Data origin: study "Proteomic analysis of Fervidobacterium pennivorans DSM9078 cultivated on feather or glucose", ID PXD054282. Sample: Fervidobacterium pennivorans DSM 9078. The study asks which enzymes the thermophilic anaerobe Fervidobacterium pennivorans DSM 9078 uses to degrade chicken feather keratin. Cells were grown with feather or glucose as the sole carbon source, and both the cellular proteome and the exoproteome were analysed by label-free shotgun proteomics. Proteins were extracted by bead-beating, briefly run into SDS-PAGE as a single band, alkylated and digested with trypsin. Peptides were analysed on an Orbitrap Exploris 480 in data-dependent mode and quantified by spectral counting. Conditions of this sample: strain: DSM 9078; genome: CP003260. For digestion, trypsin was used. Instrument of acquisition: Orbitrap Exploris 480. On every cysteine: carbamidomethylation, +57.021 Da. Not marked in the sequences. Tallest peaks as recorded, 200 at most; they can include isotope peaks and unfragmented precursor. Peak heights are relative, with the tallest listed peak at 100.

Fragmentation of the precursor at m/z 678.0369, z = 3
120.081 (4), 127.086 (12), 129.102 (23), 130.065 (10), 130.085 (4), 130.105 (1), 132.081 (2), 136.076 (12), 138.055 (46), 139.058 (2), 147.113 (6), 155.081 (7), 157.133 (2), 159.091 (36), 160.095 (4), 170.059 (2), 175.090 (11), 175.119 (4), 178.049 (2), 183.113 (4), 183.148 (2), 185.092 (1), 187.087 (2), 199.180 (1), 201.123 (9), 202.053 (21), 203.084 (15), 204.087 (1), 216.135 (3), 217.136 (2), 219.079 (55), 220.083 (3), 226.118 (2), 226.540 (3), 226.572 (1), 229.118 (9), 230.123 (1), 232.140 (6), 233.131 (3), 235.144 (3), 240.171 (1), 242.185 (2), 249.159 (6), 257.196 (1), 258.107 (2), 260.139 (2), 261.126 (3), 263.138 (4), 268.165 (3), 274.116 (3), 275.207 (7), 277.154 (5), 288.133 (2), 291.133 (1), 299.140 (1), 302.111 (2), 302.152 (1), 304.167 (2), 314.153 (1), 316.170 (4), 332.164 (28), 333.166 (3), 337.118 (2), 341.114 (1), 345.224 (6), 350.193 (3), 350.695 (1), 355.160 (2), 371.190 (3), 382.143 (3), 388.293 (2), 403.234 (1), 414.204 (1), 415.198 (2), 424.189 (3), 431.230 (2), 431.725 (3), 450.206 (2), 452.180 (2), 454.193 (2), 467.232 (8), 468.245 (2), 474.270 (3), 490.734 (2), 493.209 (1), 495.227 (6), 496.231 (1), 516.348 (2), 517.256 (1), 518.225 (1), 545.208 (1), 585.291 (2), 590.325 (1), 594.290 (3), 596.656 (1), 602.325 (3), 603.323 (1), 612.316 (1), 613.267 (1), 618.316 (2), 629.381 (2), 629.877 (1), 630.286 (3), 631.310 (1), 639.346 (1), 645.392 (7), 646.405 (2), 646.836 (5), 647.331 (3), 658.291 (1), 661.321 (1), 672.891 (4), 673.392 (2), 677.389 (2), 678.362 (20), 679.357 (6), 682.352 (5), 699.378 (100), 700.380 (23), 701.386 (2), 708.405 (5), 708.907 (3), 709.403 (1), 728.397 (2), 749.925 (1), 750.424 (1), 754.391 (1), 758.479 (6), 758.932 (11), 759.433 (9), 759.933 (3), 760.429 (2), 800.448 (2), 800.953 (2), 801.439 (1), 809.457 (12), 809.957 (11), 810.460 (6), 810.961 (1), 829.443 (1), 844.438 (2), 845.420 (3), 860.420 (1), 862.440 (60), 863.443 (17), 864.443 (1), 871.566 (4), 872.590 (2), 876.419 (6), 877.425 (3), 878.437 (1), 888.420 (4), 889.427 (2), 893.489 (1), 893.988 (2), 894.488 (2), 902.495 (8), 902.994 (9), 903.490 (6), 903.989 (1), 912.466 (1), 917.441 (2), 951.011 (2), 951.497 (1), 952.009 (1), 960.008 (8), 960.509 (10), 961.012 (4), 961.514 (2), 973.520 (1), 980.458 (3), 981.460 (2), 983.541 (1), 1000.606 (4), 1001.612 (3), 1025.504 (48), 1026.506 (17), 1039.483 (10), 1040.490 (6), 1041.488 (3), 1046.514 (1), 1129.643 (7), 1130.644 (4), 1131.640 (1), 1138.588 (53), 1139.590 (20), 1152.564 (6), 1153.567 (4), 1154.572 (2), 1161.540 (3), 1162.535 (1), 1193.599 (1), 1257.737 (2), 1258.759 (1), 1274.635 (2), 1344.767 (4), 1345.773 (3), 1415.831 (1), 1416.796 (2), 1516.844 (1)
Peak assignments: 147.113 is y1 +K; 275.207 is y2 +K; 388.293 is y3 +I; 516.348 is y4 +Q; 645.392 is y5 +E; 758.479 is y6 +I; 871.566 is y7 +L; 1000.606 is y8 +E; 1129.643 is y9 +E; 1257.737 is y10 +K; 629.381 is y10²⁺; 1344.767 is y11 +S; 672.891 is y11²⁺; 708.405 is y12²⁺ +A; 1516.844 is y13 +T; 758.932 is y13²⁺; 809.457 is y14²⁺ +T; 902.495 is y15²⁺ +W; 960.008 is y16²⁺ +D; 229.118 is b2 +LD; 415.198 is b3 +W; 1161.540 is b10; 1274.635 is b11 +L; 129.102 is y1-H2O; 130.085 is y1-NH3; 257.196 is y2-H2O; 749.925 is y13-H2O²⁺; 750.424 is y13-NH3²⁺; 800.448 is y14-H2O²⁺; 893.489 is y15-H2O²⁺; 893.988 is y15-NH3²⁺; 951.011 is y16-H2O²⁺; 951.497 is y16-NH3²⁺; 201.123 is a2; 159.091 is imm(W); 130.105 is y1-H2O 13C; 160.095 is imm(W) 13C; 230.123 is b2 13C; 673.392 is y11²⁺ 13C; 708.907 is y12²⁺ 13C; 709.403 is y12²⁺ 13C2; 759.433 is y13²⁺ 13C; 759.933 is y13²⁺ 13C2; 760.429 is y13²⁺ 13C3; 800.953 is y14-H2O²⁺ 13C; 809.957 is y14²⁺ 13C; 810.460 is y14²⁺ 13C2; 810.961 is y14²⁺ 13C3; 894.488 is y15-NH3²⁺ 13C; 902.994 is y15²⁺ 13C; 903.490 is y15²⁺ 13C2; 903.989 is y15²⁺ 13C3; 960.509 is y16²⁺ 13C; 961.012 is y16²⁺ 13C2; 961.514 is y16²⁺ 13C3; 1001.612 is y8 13C; 1130.644 is y9 13C; 1131.640 is y9 13C2; 1162.535 is b10 13C; 1345.773 is y11 13C
Possible sequences: {"LDWTTASKEELIEQIKK": 0.99}
Share of listed intensity explained: 25%
Cleavages seen: 16 of 16
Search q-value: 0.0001
Source protein: Ion-translocating oxidoreductase complex subunit C (rnfC, H9U9Z4)
Species: Fervidobacterium pennivorans
Precursor neutral mass: 2031.089 Da
Further peaks fit a co-eluting peptide: AM(ox)LYYPQELGR (2+, m/z 678.83): 175.119 is y1; 219.079 is b2; 232.140 is y2; 332.164 is b3; 345.224 is y3; 474.270 is y4; 495.227 is b4; 602.325 is y5; 658.291 is b5; 699.378 is y6; 862.440 is y7; 1025.504 is y8; 1138.588 is y9